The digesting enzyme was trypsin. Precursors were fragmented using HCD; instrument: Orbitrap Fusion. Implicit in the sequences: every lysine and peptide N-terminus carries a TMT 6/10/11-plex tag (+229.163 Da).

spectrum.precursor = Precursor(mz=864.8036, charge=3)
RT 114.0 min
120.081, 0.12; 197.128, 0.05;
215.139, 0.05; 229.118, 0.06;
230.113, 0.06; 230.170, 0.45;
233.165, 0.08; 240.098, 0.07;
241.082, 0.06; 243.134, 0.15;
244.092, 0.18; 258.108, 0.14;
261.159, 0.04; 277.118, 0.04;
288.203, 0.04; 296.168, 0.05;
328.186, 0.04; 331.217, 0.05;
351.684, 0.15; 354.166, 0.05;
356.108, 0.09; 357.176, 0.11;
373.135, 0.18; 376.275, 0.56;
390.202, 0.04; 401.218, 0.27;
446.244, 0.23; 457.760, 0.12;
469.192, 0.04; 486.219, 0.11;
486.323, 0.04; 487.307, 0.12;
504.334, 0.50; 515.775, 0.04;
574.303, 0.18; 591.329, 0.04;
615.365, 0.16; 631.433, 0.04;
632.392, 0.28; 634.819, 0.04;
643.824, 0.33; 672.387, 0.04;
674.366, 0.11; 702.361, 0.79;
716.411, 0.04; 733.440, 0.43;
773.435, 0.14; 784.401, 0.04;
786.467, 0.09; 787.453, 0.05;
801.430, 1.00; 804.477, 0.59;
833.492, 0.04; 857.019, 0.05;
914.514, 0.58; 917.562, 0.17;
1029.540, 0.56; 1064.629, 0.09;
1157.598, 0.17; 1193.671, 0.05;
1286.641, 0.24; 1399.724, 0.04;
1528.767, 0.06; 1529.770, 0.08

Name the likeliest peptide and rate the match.
TDQQVLDQELEFIATQQK (99%)

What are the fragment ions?
801.43  b5
702.36  b4
804.48  y5
914.51  b6
376.28  y1
1029.54  b7
504.33  y2
230.17  cleaved tag
733.44  y4
632.39  y3
1286.64  b9
446.24  b2
373.14  int. DQE
244.09  int. DQ
574.30  b3
917.56  y6
1157.60  b8
615.37  y3-17
243.13  int. EL
258.11  int. QE
773.44  a5
120.08  immonium F
487.31  y2-17
357.18  int. LDQ
674.37  a4
486.22  int. LDQE
1064.63  y7
786.47  y5-18
233.17  int. FI-28
1529.77  b11 iso1
240.10  int. QE-18
229.12  int. LD
230.11  int. TQ
1528.77  b11
215.14  int. EL-28
787.45  y5-17
331.22  b1
1193.67  y8
1399.72  b10
486.32  y2-18
328.19  int. VLD
277.12  int. EF
390.20  int. LEF
784.40  b5-17
716.41  y4-17
261.16  int. FI

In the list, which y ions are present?
y1, y2, y3, y4, y5, y6, y7 and y8.

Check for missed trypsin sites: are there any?
No, none.

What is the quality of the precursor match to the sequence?
Theoretical m/z 864.8022; mass error +1.6 ppm.

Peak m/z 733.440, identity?
The peak at m/z 733.440 belongs to y4, i.e. the last 4 residues (TQQK), charge 1+.